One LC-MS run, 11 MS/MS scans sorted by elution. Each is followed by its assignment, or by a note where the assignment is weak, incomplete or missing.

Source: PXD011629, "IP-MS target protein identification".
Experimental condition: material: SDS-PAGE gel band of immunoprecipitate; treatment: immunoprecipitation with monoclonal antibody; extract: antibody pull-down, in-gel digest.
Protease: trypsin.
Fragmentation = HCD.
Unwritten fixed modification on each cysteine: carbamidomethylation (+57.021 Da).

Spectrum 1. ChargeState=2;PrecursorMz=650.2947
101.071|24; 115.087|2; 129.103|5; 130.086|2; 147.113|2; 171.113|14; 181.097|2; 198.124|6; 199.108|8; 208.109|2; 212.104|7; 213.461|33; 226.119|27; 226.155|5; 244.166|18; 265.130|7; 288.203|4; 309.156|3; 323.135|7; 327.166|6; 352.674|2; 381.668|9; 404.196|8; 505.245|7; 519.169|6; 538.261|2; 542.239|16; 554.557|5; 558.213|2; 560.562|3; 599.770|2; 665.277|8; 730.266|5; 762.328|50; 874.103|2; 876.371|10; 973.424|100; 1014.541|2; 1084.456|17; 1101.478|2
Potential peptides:
#1 ESQRGM[+15.9949]GYMPK (0.75)
#2 ESQRGMGYM[+15.9949]PK (0.15)
The site of the modification is ambiguous.
Ions assigned (best match): 762.328 b7+, 101.071 imm(Q), 244.166 y2+, 381.668 b7++, 129.103 y1-H2O+, 226.155 y2-H2O+, 538.261 y4+, 147.113 y1+, 130.086 y1-NH3+

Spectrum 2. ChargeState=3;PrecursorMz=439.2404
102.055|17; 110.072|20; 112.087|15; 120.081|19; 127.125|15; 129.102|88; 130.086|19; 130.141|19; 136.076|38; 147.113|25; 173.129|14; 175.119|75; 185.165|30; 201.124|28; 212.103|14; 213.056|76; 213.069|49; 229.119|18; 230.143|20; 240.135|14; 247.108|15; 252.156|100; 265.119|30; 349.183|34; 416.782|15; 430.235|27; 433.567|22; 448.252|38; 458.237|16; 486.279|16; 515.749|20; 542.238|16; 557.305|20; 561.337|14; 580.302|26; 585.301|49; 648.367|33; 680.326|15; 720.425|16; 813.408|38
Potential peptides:
#1 RLEGELDTARR (0.90)
Explained intensity: 32%
Backbone bonds with an ion: 4 of 10
Residues the ladder does not order: L2-E5, L6-D7, T8-R10
Ions assigned: 252.156 y4++, 175.119 y1+, 585.301 b5+, 813.408 b7+, 580.302 y10++, 433.567 prec-NH3+++, 557.305 a5+, 102.055 imm(E), 486.279 y4-NH3+, 112.087 imm(R-NH3)

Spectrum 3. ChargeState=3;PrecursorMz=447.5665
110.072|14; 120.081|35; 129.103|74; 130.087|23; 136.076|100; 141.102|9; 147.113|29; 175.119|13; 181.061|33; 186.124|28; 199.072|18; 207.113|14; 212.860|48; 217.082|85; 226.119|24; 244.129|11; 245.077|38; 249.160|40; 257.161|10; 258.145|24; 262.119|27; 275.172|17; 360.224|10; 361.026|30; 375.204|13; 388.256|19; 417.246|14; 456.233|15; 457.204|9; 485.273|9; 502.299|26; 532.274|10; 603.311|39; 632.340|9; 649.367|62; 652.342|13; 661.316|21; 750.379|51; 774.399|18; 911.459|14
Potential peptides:
#1 LYADKFGADNVK (0.90)
Explained intensity: 37%
Backbone bonds with an ion: 4 of 11
Residues the ladder does not order: L1-K5, G7-D9, N10-V11
Ions assigned: 136.076 imm(Y), 129.103 y1-H2O+, 750.379 y7+, 249.160 a2+, 603.311 y6+, 120.081 imm(F), 147.113 y1+, 130.087 y1-NH3+, 360.224 y3+

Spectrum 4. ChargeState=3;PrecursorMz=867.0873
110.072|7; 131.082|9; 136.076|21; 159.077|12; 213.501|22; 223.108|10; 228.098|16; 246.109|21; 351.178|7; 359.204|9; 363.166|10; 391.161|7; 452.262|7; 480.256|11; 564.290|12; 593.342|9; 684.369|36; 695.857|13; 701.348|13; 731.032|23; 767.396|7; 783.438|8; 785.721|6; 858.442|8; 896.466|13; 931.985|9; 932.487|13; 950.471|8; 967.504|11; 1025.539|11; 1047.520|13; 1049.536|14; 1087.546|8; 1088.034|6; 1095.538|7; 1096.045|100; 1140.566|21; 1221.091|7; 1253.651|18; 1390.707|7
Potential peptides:
#1 SASYPCAAPRPGAPETTALHGGFQR (0.90)
Explained intensity: 51%
Backbone bonds with an ion: 9 of 24
Residues the ladder does not order: S1-A2, P9-L19, G21-R25
Ions assigned: 1096.045 y21++, 246.109 b3+, 136.076 imm(Y), 228.098 b3-H2O+, 932.487 y18++ isotope, 701.348 y6+, 1047.520 y20++, 896.466 y17++, 564.290 y5+, 159.077 b2+, 967.504 y19++, 931.985 y18++, 131.082 a2+, 391.161 b4-H2O+, 351.178 y6++, 1221.091 y23++, 110.072 imm(H)

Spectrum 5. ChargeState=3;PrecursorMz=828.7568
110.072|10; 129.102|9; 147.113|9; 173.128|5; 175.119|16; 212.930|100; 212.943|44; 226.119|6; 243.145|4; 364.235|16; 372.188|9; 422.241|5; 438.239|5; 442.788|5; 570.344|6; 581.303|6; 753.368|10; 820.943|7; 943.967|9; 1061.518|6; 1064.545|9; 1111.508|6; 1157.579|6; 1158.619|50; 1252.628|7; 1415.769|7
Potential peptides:
#1 LLHSFHSELPVLSDSERDM[+15.9949]KK (0.90)
Explained intensity: 24%
Backbone bonds with an ion: 8 of 20
Residues the ladder does not order: S4-F5, H6-L9, V11-L12, S13-D18, M19-K20
Ions assigned: 364.235 b3+, 753.368 y19+++, 110.072 imm(H), 129.102 y1-H2O+, 1064.545 b9+, 943.967 y16++, 147.113 y1+, 581.303 b10++, 1111.508 y9+, 422.241 y3+

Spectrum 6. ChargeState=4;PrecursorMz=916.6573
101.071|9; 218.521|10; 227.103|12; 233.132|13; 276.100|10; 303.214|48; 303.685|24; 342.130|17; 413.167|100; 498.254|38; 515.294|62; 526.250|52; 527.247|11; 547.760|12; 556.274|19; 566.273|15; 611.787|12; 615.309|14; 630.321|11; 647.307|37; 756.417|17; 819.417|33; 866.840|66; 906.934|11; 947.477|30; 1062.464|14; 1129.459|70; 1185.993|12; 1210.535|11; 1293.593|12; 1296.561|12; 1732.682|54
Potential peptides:
#1 M[+15.9949]LPHAPGVQM[+15.9949]QAIPEDAIPEESGDEDEDDPDKR (0.90)
Explained intensity: 79%
Backbone bonds with an ion: 11 of 32
Residues the ladder does not order: M1-A5, P6-V8, P14-I18, P19-D28, P30-D31, K32-R33
Ions assigned: 413.167 internal PEDA, 1129.459 y20++, 866.840 y15++, 515.294 y4+, 1732.682 y15+, 526.250 internal PEDAI, 303.214 y2+, 647.307 b12++, 819.417 b8+, 947.477 b9+, 342.130 internal PED, 566.273 b5+, 233.132 a2+, 227.103 internal PE, 611.787 b11++, 547.760 b10++, 1293.593 b12+, 1185.993 y21++, 630.321 y5+, 276.100 internal QM[+15.9949], 101.071 imm(Q)

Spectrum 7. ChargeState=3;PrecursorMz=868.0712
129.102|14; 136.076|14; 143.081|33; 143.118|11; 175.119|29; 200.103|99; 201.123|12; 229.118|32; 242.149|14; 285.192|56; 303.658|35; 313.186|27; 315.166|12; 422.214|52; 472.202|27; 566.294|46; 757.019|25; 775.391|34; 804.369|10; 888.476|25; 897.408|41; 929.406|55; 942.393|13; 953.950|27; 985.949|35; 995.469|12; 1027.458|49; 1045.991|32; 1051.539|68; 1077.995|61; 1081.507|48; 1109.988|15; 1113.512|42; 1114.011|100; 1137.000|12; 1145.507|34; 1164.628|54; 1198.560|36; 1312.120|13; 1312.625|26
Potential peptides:
#1 AAGLATM[+15.9949]ISTMRPDIDNM[+15.9949]DEYVR (0.85)
#2 none of these (0.15)
Explained intensity: 55%
Backbone bonds with an ion: 9 of 22
Residues the ladder does not order: T6-M7, S9-D16, N17-D19, E20-V22
Ions assigned: 1114.011 y19-CH4SO++ isotope, 200.103 b3+, 1077.995 y18-CH4SO++, 285.192 a4+, 929.406 y15++, 566.294 y4+, 1113.512 y19-CH4SO++, 897.408 y15-CH4SO++, 985.949 y16++, 1145.507 y19++, 143.081 b2+, 175.119 y1+, 313.186 b4+, 953.950 y16-CH4SO++, 1109.988 y18++, 242.149 internal AGL, 136.076 imm(Y), 942.393 y7+, 1137.000 y19-NH3++
Likely also present: VEAGDVIYIEANSGAVK/2 at m/z 867.95, with 229.118 b2+, 472.202 b5+, 775.391 y8+, 888.476 y9+, 1051.539 y10+, 1164.628 y11+

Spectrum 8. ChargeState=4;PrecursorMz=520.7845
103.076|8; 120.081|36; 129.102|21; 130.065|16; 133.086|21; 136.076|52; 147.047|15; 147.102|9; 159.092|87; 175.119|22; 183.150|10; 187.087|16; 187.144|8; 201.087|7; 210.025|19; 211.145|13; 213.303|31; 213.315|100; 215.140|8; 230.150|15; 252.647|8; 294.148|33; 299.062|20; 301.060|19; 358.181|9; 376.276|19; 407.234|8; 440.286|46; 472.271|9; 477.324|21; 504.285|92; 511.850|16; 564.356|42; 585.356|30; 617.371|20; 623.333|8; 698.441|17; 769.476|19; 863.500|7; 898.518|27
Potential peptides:
#1 KKEALETSVGYAWLPLM[+15.9949]K (0.90)
Explained intensity: 40%
Backbone bonds with an ion: 5 of 17
Residues the ladder does not order: E3-W13, M17-K18
Ions assigned: 504.285 y4+, 159.092 imm(W), 136.076 imm(Y), 440.286 y4-CH4SO+, 294.148 y2+, 129.102 b2++, 617.371 y5+, 230.150 y2-CH4SO+, 358.181 internal PLM[+15.9949], 252.647 y4++, 407.234 y3+

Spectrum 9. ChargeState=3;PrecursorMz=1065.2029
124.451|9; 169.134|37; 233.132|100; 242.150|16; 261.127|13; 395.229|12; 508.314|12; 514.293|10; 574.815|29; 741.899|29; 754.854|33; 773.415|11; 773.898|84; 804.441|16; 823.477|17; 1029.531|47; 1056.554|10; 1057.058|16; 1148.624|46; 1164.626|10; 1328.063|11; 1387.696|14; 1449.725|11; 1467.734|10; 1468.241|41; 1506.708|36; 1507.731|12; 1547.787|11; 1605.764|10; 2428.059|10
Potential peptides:
#1 M[+15.9949]IPTVAANIHPSGSGPTPPGM[+15.9949]PPMPGNILGPR (0.60)
#2 none of these (0.40)
Ions assigned: 233.132 a2+, 1148.624 y11+, 574.815 y11++, 823.477 y8+, 242.150 internal VAA, 261.127 b2+, 395.229 b4-CH4SO+, 1449.725 b15+

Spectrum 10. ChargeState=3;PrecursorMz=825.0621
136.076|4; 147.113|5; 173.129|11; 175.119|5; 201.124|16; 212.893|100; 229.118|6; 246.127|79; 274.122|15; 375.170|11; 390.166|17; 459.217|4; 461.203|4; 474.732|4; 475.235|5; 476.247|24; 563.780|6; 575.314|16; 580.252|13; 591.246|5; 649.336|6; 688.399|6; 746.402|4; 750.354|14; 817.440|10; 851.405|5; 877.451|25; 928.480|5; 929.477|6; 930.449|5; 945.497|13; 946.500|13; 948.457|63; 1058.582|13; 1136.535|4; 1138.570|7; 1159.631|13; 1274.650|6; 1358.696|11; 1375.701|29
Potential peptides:
#1 DILKEMFPYEASTPTGISASCR (0.90)
Explained intensity: 31%
Backbone bonds with an ion: 8 of 21
Residues the ladder does not order: D1-I2, L3-F7, P8-A11, S12-T13, G16-I17, S18-C21
Ions assigned: 948.457 y9+, 877.451 b7+, 390.166 internal PYE, 201.124 a2+, 750.354 y7+, 580.252 y5+, 229.118 b2+, 175.119 y1+, 851.405 y8+, 475.235 y9++ isotope, 930.449 y9-H2O+, 136.076 imm(Y), 461.203 internal PYEA, 474.732 y9++, 1136.535 y11+

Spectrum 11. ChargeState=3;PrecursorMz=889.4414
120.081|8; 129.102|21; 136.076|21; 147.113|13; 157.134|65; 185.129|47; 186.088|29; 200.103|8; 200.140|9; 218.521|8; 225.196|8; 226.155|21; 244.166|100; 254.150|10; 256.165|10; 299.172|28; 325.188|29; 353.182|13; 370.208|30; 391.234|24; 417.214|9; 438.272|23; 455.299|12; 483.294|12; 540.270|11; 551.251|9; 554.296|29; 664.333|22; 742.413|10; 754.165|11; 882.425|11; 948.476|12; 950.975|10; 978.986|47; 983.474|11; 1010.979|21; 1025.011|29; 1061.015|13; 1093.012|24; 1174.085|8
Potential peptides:
#1 AIANLYGPLM[+15.9949]ALNHM[+15.9949]VQQDYFPK (0.90)
Explained intensity: 66%
Backbone bonds with an ion: 9 of 22
Residues the ladder does not order: A1-I2, G7-D19
Ions assigned: 244.166 y2+, 157.134 a2+, 978.986 y17-CH4SO++, 185.129 b2+, 370.208 b4+, 186.088 internal AN, 554.296 y4+, 299.172 internal IAN, 391.234 y3+, 129.102 y1-H2O+, 1010.979 y17++, 136.076 imm(Y), 226.155 y2-H2O+, 353.182 b4-NH3+, 147.113 y1+, 483.294 b5+, 455.299 a5+, 256.165 b3+, 120.081 imm(F)